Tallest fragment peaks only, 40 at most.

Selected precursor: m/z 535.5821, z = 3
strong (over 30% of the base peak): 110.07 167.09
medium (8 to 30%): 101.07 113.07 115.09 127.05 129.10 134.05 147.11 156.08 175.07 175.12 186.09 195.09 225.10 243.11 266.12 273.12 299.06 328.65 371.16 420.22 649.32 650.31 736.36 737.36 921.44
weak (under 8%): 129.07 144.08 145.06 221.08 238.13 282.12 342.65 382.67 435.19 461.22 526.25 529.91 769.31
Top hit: (+57.02)-HAHSGHGQSTQTGSR
Posterior probability: 45%
Other possibilities: H(+57.02)AHSGHGQSTQTGSR [45%]
The fragments leave the site open.
From protein: Filaggrin-2 (FLG2, Q5D862)
Assignments (top candidate): Q immonium 101.07, H immonium 110.07, internal-SG-H2O 127.05, internal-SG 145.06, a1 167.09, y1 175.12, internal-GQ 186.09, b1 195.09, internal-HS 225.10, a2 238.13, b2 266.12, internal-GQS 273.12, internal-HSG 282.12, b6++ 342.65, b7++ 371.16, y4 420.22, b8++ 435.19, y9++ 461.22, precursor-NH3+++ 529.91, y6 649.32, y7 736.36, y9 921.44

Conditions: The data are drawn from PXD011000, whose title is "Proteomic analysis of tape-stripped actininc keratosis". The sample is from Homo sapiens. Sample conditions: material: skin stratum corneum (tape strip); clinical group: actinic keratosis lesion. Enzymatic digestion was performed using trypsin. Which instrument and fragmentation? Q Exactive and HCD.